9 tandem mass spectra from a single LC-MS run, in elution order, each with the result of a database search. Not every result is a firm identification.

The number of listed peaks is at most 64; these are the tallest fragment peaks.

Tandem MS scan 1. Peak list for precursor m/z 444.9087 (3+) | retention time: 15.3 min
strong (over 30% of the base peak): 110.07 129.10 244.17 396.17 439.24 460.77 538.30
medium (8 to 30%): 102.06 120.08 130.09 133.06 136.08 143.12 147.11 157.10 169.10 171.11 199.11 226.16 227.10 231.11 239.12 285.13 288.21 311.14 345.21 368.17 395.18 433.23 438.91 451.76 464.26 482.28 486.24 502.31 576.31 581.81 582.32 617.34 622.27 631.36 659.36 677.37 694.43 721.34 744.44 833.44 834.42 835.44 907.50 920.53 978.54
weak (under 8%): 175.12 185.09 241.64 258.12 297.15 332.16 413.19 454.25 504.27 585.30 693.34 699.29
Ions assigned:
147.11	y1
244.17	y2
345.21	y3
482.28	y4
241.64	y4^2+
694.43	y6
920.53	y8
460.77	y8^2+
413.19	b3
129.10	y1-18
130.09	y1-17
226.16	y2-18
464.26	y4-18
451.76	y8-18^2+
258.12	b2-18
395.18	b3-18
396.17	b3-17
622.27	b5-17
311.14	b5-18^2+
721.34	b6-17
833.44	b7-18
834.42	b7-17
486.24	b8-17^2+
585.30	b10-17^2+
438.91	parent-18^3+
439.24	parent-17^3+
171.11	TP-28 internal
199.11	TP internal
227.10	PE internal
239.12	HT internal
285.13	FH internal
677.37	PEVIHT internal
102.06	imm(E)
110.07	imm(H)
120.08	imm(F)
Interpretation: QFHPEVIHTPK (almost certain)
Theoretical neutral mass: 1331.6986 Da; Precursor mass error: +4.2 ppm; Measured neutral mass: 1331.704 Da; Order not fixed by the main ion series: Q1-H3, P4-E5, V6-I7

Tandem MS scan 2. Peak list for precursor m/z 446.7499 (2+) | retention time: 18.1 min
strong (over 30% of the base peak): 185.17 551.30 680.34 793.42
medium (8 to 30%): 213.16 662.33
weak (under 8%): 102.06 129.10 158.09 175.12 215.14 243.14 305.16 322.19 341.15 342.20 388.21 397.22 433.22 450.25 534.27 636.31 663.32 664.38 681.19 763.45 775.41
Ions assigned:
175.12	y1
322.19	y2
450.25	y3
551.30	y4
680.34	y5
793.42	y6
397.22	y6^2+
213.16	b2
342.20	b3
158.09	y1-17
305.16	y2-17
433.22	y3-17
534.27	y4-17
662.33	y5-18
663.32	y5-17
775.41	y6-18
388.21	y6-18^2+
185.17	a2
215.14	LE-28 internal
243.14	LE internal
102.06	imm(E)
Interpretation: VLETQFR (almost certain)
Theoretical neutral mass: 891.4814 Da; Precursor mass error: +4.3 ppm; Measured neutral mass: 891.485 Da; Order not fixed by the main ion series: none

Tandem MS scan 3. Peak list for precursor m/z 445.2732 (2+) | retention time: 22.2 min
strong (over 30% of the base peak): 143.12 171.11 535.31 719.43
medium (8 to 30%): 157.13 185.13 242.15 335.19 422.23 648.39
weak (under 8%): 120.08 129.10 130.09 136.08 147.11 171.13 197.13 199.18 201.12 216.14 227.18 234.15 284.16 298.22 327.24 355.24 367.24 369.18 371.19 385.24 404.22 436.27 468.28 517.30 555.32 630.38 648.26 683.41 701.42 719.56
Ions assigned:
147.11	y1
234.15	y2
335.19	y3
422.23	y4
535.31	y5
648.39	y6
719.43	y7
171.11	b2
242.15	b3
355.24	b4
129.10	y1-18
130.09	y1-17
216.14	y2-18
404.22	y4-18
517.30	y5-18
701.42	y7-18
143.12	a2
327.24	a4
436.27	parent-18^2+
157.13	IA-28 internal
185.13	IA internal
199.18	IL-28 internal
201.12	LS internal
227.18	IL internal
298.22	IAI internal
385.24	AILS internal
Interpretation: GIAILSTSK (almost certain)
Theoretical neutral mass: 888.5280 Da; Precursor mass error: +4.3 ppm; Measured neutral mass: 888.532 Da; Order not fixed by the main ion series: G1-I2

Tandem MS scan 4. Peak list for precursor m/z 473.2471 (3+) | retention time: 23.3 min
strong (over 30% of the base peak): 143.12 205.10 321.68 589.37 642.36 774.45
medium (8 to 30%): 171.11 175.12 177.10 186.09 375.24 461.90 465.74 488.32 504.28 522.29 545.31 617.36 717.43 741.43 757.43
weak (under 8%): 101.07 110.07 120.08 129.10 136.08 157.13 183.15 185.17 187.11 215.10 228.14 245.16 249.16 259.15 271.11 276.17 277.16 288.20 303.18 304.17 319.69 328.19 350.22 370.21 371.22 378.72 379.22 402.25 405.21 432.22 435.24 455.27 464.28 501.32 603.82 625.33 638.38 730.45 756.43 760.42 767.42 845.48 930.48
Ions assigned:
175.12	y1
288.20	y2
402.25	y3
501.32	y4
638.38	y5
319.69	y5^2+
767.42	y6
930.48	y7
465.74	y7^2+
522.29	y8^2+
603.82	y9^2+
435.24	y10^3+
110.07	imm(H)
136.08	imm(Y)
Interpretation: NPYLYEHVNIR (highly likely)
Theoretical neutral mass: 1416.7150 Da; Precursor mass error: +3.2 ppm; Measured neutral mass: 1416.719 Da; Order not fixed by the main ion series: none

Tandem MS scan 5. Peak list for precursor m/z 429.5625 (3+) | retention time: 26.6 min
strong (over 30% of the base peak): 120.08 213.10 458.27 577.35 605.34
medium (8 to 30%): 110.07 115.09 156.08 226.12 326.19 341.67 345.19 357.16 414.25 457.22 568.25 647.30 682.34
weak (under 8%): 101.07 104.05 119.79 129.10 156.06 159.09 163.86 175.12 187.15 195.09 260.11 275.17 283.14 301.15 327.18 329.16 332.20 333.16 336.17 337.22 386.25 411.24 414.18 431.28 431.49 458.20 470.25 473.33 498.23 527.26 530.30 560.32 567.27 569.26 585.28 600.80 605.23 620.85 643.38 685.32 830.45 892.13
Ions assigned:
156.08	y1
213.10	y2
326.19	y3
457.22	y4
585.28	y5
682.34	y6
341.67	y6^2+
345.19	b3
458.27	b4
605.34	b5
195.09	y2-18
333.16	y6-17^2+
327.18	b3-18
577.35	a5
226.12	PQ internal
260.11	QM internal
357.16	PQM internal
470.25	PQMI internal
527.26	PQMIG internal
101.07	imm(Q)
104.05	imm(M)
110.07	imm(H)
120.08	imm(F)
Interpretation: RSTIFPQMIGH (almost certain)
Theoretical neutral mass: 1285.6601 Da; Precursor mass error: +4.3 ppm; Measured neutral mass: 1285.666 Da; Order not fixed by the main ion series: R1-T3

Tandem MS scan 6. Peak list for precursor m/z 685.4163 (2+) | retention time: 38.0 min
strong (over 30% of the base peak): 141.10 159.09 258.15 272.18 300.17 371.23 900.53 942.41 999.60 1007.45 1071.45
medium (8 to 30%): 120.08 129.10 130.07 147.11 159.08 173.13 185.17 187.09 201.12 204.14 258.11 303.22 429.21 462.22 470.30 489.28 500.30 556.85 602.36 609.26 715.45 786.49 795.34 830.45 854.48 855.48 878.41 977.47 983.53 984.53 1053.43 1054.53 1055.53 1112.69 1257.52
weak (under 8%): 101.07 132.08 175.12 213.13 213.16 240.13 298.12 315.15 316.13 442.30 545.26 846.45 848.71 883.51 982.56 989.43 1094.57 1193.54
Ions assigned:
175.12	y1
303.22	y2
489.28	y4
602.36	y5
715.45	y6
786.49	y7
900.53	y8
999.60	y9
500.30	y9^2+
1112.69	y10
556.85	y10^2+
159.08	b2
258.15	b3
371.23	b4
470.30	b5
883.51	y8-17
982.56	y9-17
240.13	b3-18
185.17	VL-28 internal
213.16	VL internal
Interpretation: TGVLVNAIIGEKR (almost certain)
Theoretical neutral mass: 1368.8089 Da; Precursor mass error: +6.7 ppm; Measured neutral mass: 1368.818 Da; Order not fixed by the main ion series: T1-G2, G10-E11

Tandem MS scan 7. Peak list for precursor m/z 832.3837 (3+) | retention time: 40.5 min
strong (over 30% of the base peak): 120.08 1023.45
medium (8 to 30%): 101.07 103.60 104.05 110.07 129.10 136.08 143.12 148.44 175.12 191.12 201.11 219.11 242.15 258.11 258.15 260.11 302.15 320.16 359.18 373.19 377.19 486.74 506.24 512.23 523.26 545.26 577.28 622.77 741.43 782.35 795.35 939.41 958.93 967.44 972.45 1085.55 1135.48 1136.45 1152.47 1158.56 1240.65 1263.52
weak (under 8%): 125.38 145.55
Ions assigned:
175.12	y1
506.24	y4
577.28	y5
795.35	y7
1023.45	y9
512.23	y9^2+
219.11	b2
320.16	b3
1263.52	y11-17
201.11	b2-18
302.15	b3-18
373.19	b4-18
191.12	a2
260.11	MQ internal
101.07	imm(Q)
104.05	imm(M)
120.08	imm(F)
Interpretation: AFTATAGPGNT[-18.0106]LMQEPMSMAEAMR (less likely); or AFTAT[-18.0106]AGPGNTLMQEPMSMAEAMR (less likely)
Positional isomers that this scan does not fully resolve.
Measured neutral mass: 2494.129 Da

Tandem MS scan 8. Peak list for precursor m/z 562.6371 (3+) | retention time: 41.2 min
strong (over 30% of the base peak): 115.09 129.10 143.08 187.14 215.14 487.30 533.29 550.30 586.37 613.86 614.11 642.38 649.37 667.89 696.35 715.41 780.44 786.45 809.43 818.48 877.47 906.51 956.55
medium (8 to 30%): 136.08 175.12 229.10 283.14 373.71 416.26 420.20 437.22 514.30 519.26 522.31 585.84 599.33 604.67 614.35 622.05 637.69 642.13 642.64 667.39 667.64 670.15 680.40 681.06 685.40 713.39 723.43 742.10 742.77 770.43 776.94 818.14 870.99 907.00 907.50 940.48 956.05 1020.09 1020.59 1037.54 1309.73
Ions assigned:
175.12	y1
420.20	y3
533.29	y4
696.35	y5
809.43	y6
940.48	y7
1037.54	y8
519.26	y8^2+
437.22	b4
550.30	b5
649.37	b6
373.71	b7^2+
877.47	b8
770.43	y13-17^2+
522.31	a5
136.08	imm(Y)
Interpretation: EHLGLVPMLYLNMR (almost certain)
Theoretical neutral mass: 1684.8793 Da; Precursor mass error: +6.0 ppm; Measured neutral mass: 1684.889 Da; Order not fixed by the main ion series: E1-G4, N12-M13

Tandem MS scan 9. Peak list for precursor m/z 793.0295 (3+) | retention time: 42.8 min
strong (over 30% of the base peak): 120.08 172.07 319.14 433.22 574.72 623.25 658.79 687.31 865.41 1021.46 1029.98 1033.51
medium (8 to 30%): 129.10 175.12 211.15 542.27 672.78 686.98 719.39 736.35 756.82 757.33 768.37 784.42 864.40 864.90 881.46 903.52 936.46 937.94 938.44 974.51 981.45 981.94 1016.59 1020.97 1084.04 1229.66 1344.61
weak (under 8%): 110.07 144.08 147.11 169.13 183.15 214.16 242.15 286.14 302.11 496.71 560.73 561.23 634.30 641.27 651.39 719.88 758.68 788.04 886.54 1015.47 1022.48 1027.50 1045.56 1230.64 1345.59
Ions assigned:
175.12	y1
542.27	y4
768.37	y6
865.41	y7
433.22	y7^2+
936.46	y8
1033.51	y9
1229.66	y11
864.40	y15^2+
937.94	y16^2+
1029.98	y18^2+
686.98	y18^3+
172.07	b2
319.14	b3
981.45	b9
1020.97	y18-18^2+
1021.46	y18-17^2+
302.11	b3-17
144.08	a2
120.08	imm(F)
687.31	y18^3+ isotope
864.90	y15^2+ isotope
938.44	y16^2+ isotope
Interpretation: NGFPSFPAYEPVPAPPEGYFR with a calcium ion in place of two protons (+37.947 Da) (unlocalised) (highly likely)
Measured neutral mass: 2376.067 Da

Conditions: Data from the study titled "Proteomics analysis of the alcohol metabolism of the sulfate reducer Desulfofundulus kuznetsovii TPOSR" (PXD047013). Biological source: Desulfofundulus sp. TPOSR. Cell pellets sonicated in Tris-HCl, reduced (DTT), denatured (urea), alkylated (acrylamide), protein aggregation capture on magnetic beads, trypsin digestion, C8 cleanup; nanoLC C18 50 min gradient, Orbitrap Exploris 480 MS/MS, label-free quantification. Enzyme used for proteolysis: trypsin. Instrument: Orbitrap Exploris 480 (fragmentation by HCD).